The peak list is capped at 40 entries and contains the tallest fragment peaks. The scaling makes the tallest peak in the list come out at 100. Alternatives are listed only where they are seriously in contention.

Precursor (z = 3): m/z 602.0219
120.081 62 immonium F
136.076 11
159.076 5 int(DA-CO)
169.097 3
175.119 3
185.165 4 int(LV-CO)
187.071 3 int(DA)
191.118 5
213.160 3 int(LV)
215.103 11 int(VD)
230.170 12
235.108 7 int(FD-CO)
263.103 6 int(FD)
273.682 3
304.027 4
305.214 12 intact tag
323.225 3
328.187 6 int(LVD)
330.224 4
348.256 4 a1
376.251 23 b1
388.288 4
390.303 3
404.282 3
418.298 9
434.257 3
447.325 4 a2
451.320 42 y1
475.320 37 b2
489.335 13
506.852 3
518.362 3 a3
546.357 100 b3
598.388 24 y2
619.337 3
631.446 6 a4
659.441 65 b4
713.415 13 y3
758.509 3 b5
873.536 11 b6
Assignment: (tmtpro)-AVALVDAFDFK(tmtpro) (0.99)
Modifications: a TMTpro tag on the N-terminus and a TMTpro tag on K11; Monoisotopic mass: 1803.0428 Da; Precursor mass error: +0.6 ppm; Backbone bonds with an ion: 9 of 10; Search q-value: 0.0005; From protein: Peroxisomal acyl-coenzyme A oxidase 1 (Acox1, P07872); Protein's organism: Rattus norvegicus; Precursor neutral mass: 1803.044 Da

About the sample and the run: The sample derives from Rattus norvegicus. The protease used was trypsin. Fragmentation: HCD; instrument: Q Exactive HF.